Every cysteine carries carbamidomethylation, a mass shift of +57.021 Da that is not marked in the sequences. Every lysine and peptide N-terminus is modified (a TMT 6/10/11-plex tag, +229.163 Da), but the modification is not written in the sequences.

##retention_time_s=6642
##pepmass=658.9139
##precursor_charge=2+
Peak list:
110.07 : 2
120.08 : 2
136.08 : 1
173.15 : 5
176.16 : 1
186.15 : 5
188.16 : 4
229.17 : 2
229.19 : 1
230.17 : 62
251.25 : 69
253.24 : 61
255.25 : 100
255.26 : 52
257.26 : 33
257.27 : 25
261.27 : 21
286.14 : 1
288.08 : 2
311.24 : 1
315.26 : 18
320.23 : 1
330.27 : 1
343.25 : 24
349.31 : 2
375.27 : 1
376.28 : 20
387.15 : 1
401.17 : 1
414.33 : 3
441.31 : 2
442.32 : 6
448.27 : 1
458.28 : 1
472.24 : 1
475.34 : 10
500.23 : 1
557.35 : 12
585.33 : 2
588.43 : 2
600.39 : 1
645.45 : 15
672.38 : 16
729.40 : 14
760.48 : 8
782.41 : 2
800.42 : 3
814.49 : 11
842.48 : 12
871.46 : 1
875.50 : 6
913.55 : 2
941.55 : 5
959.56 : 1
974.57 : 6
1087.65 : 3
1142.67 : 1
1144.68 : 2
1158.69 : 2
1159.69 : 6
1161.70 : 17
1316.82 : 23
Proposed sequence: LVDDGLVK [0.99]
Modified residues: only the fixed ones; Chemical formula: C54[13C]8H107N11[15N]2O17; Theoretical neutral mass: 1315.8117 Da; Mass error: +1.2 ppm; Explained intensity: 39%; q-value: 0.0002; Measured neutral mass: 1315.813 Da; Order not fixed by the main ion series: none
Assignments:
230.17  cleaved tag
286.14  int(DGL)
288.08  int(DDG)
315.26  a1+
343.25  b1+
376.28  y1+
387.15  int(VDDG)
401.17  int(DDGL)
414.33  a2+
442.32  b2+
475.34  y2+
557.35  b3+
588.43  y3+
645.45  y4+
672.38  b4+
729.40  b5+
760.48  y5+
814.49  a6+
842.48  b6+
875.50  y6+
913.55  a7+
941.55  b7+
974.57  y7+
1316.82  precursor+

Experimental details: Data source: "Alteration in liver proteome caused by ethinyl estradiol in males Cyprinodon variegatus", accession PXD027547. Species: Cyprinodon variegatus. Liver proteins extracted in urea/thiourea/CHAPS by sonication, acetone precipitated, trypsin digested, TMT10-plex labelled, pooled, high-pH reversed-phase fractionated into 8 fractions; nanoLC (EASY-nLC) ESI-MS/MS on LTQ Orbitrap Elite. Experimental condition: run type: fraction series; material: liver; sex: male; TMT mix: 5 ethinyl estradiol 100 ng/L pools and 5 solvent control (DMSO) pools; time: 7 days exposure. The protease here was trypsin. What were the spectra measured on? LTQ Orbitrap Elite.